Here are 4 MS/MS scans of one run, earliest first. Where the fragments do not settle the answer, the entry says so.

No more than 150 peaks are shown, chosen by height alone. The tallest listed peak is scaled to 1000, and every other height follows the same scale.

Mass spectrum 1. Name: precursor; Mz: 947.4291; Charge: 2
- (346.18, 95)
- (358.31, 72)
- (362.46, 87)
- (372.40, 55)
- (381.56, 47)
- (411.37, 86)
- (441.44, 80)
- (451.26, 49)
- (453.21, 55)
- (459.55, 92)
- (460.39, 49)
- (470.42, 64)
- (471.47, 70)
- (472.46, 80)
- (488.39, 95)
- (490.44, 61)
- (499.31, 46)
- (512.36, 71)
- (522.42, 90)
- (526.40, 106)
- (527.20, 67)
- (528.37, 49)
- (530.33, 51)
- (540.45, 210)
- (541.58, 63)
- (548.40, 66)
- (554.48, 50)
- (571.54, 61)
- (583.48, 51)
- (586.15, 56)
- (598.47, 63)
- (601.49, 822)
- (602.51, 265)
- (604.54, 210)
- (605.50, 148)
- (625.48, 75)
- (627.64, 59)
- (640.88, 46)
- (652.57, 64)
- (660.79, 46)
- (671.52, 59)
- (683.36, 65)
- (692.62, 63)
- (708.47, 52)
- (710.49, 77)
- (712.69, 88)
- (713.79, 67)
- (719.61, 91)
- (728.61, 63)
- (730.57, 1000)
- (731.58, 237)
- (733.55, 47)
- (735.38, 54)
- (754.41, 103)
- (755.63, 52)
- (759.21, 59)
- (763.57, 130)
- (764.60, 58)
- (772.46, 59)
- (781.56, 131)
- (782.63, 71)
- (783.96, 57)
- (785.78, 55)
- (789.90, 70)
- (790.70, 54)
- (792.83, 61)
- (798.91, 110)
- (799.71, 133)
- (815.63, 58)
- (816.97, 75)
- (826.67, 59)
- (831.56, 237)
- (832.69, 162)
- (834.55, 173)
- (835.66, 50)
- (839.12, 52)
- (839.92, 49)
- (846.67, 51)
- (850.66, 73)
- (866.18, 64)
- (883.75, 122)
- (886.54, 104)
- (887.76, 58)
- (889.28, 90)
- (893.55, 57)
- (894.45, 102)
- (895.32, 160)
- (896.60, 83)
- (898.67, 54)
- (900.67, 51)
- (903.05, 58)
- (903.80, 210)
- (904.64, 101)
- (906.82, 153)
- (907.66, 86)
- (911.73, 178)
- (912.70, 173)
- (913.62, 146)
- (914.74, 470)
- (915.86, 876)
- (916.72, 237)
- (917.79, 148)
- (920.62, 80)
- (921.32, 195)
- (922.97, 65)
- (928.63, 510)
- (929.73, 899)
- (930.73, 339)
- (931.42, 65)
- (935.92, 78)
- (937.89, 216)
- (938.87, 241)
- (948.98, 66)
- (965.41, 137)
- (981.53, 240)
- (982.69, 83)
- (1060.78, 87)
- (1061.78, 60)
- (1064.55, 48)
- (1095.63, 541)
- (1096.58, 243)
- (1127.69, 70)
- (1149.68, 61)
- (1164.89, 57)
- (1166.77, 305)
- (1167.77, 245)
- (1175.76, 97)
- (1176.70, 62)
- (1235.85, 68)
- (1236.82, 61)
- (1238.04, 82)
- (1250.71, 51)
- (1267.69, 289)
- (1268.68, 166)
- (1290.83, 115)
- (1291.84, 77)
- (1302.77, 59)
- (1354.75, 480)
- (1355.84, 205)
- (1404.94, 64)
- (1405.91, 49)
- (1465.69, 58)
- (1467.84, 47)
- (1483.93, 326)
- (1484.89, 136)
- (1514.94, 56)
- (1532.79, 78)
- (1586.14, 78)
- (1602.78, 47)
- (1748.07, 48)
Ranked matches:
1) SPLIESTANM(ox)DN(deam)NQSQK, tentative
2) SPLIESTANM(ox)DNN(deam)QSQK, speculative
Localization is not certain.
Ion assignments (first sequence):
1095.63	y9
1354.75	y12
1483.93	y13
1166.77	y10
1267.69	y11
1167.77	y10 13C
1096.58	y9 13C
938.87	prec-H2O++
981.53	y8
540.45	b5
604.54	y5
1355.84	y12 13C
834.55	y7
1268.68	y11 13C
1484.89	y13 13C
781.56	b8-H2O
1290.83	b12
1175.76	b11
719.61	y6
522.42	b5-H2O
1060.78	b10
362.46	y3
411.37	b4
896.60	b9-NH3
982.69	y8 13C
472.46	y4-H2O
1532.79	b14
1291.84	b12 13C
710.49	b7-H2O
782.63	b8-H2O 13C
548.40	y9++
728.61	b7
541.58	b5 13C
1176.70	b11 13C
1149.68	y10-NH3
490.44	y4
1061.78	b10 13C
627.64	b6
1465.69	y13-H2O
1250.71	y11-NH3
835.66	y7 13C
1602.78	b15-NH3

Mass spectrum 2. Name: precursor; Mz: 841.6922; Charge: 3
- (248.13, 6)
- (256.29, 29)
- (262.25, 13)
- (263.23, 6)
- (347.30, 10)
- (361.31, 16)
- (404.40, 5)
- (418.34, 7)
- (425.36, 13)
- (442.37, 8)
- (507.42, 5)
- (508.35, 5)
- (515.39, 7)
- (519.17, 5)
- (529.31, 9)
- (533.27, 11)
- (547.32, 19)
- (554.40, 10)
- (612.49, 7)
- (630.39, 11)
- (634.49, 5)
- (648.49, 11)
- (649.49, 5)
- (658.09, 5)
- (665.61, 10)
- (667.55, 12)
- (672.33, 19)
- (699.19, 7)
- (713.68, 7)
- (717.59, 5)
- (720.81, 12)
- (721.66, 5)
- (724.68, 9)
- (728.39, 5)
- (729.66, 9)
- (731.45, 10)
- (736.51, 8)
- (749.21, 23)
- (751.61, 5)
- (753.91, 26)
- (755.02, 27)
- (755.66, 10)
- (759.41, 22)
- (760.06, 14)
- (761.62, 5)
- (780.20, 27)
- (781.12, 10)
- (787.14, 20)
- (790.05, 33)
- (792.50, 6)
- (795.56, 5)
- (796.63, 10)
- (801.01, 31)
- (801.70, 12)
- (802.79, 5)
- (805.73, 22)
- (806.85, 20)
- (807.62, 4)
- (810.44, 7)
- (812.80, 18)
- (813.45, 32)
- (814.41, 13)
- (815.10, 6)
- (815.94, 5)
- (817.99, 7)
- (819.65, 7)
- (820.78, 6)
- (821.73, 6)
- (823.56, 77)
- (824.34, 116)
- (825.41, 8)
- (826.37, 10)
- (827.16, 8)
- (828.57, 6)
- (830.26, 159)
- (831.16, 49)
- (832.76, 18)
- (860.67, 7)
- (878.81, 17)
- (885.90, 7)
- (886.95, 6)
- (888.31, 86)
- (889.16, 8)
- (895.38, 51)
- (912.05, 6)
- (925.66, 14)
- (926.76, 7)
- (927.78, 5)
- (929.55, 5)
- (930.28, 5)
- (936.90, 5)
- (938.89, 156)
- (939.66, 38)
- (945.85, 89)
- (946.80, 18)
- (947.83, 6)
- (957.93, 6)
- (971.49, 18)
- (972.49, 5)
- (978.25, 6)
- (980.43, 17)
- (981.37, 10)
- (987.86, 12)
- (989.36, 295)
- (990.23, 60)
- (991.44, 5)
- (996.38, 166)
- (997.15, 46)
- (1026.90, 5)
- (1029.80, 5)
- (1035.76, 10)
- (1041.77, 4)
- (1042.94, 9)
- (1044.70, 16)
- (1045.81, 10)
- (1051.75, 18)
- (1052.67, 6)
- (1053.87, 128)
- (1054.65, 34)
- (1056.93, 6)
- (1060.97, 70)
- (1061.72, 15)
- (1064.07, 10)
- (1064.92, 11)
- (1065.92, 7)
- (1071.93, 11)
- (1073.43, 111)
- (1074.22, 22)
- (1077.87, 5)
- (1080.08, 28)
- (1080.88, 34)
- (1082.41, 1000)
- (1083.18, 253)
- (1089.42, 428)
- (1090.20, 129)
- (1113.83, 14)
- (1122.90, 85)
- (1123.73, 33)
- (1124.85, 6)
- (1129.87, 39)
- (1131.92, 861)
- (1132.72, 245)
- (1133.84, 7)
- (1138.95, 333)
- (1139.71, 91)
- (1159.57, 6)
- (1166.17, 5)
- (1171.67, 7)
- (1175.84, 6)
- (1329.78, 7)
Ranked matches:
1) SC(pam)VGETTESTQC(cam)EDEELEHLR, fair
Ion assignments:
1082.41	y18++
1131.92	y19++
989.36	y16++
938.89	y15++
1053.87	y17++
1073.43	y18-NH3++ or y18-H2O++
888.31	y14++
1122.90	y19-H2O++ or y19-NH3++
823.56	y13++
780.20	y12++
749.21	b7

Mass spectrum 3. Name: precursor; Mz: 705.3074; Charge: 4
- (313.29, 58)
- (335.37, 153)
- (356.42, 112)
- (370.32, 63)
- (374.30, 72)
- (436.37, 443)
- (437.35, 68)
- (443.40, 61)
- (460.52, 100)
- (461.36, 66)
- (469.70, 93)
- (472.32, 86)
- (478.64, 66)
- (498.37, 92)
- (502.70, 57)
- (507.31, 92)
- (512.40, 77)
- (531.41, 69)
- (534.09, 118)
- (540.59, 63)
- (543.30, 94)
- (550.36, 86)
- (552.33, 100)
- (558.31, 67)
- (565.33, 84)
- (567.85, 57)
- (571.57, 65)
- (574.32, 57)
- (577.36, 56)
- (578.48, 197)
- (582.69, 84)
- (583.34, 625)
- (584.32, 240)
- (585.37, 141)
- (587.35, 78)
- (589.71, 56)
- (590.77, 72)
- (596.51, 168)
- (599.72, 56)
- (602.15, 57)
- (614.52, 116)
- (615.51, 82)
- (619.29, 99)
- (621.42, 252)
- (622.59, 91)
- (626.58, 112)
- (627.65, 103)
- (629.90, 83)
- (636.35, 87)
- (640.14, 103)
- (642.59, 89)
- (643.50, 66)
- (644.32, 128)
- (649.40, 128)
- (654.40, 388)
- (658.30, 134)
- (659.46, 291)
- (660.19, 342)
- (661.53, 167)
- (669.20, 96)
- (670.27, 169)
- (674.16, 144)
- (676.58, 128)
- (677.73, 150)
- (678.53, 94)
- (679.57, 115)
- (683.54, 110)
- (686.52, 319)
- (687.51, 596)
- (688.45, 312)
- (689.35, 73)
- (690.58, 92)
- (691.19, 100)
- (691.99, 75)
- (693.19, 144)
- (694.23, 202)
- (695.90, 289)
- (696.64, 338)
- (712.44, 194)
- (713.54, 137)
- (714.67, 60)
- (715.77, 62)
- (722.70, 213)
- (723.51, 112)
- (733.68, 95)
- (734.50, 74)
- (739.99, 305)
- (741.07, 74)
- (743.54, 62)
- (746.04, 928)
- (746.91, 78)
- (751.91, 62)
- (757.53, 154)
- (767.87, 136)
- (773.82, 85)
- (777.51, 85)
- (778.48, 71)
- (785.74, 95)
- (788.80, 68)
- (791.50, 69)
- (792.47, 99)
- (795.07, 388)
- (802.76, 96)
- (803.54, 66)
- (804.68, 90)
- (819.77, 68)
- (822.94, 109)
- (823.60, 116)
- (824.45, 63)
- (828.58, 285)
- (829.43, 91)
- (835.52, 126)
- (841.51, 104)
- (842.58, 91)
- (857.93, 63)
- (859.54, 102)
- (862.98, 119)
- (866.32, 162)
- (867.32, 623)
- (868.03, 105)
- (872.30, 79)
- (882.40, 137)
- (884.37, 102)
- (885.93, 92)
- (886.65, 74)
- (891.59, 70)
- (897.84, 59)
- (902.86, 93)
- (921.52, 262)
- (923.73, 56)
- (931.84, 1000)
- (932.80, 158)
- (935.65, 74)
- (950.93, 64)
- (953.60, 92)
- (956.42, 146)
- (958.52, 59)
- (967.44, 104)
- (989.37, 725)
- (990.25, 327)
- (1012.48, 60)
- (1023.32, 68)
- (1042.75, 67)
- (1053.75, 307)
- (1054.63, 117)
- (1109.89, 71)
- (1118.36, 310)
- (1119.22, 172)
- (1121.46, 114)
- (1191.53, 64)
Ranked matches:
1) KQLGAGSIEEC(cam)AAKC(cam)EEDEEFTC(cam)R isolated at M+1, fair
2) KQ(deam)LGAGSIEEC(cam)AAKC(cam)EEDEEFTC(cam)R, speculative
The 1 Da shift has two readings: isotope or deamidation.
Ion assignments (first sequence):
931.84	b17++
746.04	b20+++
989.37	b18++
583.34	y4
867.32	b16++
436.37	y3
795.07	b21+++
1118.36	b20++
1053.75	b19++
584.32	y4 13C
722.70	b14++
712.44	y5
956.42	y7
658.30	b13++
822.94	y13++
967.44	y15++
841.51	y6
884.37	b9
902.86	y14++
498.37	b5
437.35	y3 13C
1191.53	b21++
370.32	b3

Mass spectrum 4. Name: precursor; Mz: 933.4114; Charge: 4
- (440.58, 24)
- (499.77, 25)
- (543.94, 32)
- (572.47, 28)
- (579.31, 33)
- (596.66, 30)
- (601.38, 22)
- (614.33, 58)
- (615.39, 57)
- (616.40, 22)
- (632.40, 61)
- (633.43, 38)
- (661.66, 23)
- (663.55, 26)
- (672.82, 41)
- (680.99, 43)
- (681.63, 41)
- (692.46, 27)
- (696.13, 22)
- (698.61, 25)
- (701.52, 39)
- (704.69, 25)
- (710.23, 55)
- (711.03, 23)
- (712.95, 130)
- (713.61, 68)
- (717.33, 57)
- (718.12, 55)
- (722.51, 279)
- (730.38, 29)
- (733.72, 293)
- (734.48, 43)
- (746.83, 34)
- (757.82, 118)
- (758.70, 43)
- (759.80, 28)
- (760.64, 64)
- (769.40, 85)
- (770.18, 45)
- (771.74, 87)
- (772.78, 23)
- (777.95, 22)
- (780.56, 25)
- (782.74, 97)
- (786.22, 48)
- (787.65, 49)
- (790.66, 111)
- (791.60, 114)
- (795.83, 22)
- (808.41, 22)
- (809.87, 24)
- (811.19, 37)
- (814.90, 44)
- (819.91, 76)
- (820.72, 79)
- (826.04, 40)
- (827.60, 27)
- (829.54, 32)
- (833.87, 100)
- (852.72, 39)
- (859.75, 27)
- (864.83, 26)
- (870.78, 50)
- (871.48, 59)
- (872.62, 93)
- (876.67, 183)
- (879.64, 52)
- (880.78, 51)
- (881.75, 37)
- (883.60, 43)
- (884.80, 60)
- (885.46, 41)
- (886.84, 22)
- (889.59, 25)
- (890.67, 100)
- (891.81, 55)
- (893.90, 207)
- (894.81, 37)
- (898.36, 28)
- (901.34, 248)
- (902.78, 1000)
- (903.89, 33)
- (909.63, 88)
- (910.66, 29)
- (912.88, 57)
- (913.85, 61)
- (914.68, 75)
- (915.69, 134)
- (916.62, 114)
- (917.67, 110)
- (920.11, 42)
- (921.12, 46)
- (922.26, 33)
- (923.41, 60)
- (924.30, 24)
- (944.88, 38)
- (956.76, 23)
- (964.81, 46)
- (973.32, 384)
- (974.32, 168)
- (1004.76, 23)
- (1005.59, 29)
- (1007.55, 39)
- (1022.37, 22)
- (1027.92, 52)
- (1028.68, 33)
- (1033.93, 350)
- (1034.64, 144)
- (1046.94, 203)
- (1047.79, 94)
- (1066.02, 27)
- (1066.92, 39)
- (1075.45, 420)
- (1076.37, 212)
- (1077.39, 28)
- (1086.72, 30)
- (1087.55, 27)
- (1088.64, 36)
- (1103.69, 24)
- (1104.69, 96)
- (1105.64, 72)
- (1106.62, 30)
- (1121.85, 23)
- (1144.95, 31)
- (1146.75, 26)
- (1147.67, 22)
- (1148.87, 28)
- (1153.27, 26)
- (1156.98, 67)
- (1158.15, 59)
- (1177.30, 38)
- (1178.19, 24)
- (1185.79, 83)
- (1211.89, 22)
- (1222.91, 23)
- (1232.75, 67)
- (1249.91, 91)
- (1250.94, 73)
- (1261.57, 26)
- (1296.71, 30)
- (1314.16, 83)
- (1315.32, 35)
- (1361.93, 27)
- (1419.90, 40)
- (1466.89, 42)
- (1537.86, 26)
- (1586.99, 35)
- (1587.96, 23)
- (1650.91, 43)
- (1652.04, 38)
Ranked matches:
1) QGSGSSQPM(ox)EVQ(deam)EGYGFGSGDDPYSSAEPHVSGVKR, tentative
2) QGSGSSQPM(ox)EVQEGYGFGSGDDPYSSAEPHVSGVKR(cit), speculative
3) Q(deam)GSGSSQPM(ox)EVQEGYGFGSGDDPYSSAEPHVSGVKR, speculative
Localization is not certain.
Ion assignments (first sequence):
1075.45	y21++
973.32	y19++
1033.93	y29+++
901.34	y17++
1046.94	y20++
876.67	b9 or y25+++
757.82	y14++
790.66	y23+++
833.87	y24+++
782.74	y7
1104.69	b11
872.62	y16++
1249.91	y24++
909.63	y26+++
771.74	y22+++
1314.16	y25++
1105.64	b11 13C
632.40	b7
879.64	y8
1005.59	b10

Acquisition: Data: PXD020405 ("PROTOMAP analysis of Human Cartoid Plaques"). Species: Homo sapiens. The study compares the proteome of ruptured (ulcerated) regions of human carotid atherosclerotic plaques with stable plaque tissue from the same specimens, using the PROTOMAP approach. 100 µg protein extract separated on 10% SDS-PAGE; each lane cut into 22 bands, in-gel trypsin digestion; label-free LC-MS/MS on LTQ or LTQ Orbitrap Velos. Sample details: material: carotid atherosclerotic plaque tissue; clinical group: carotid atherosclerosis; method: SDS-PAGE in-gel tryptic digest, label-free LC-MS/MS; fraction: gel band 5. Protein digestion was performed with trypsin. How were the ions fragmented? By CID. MS2 resolution: low (0.5 m/z tolerance).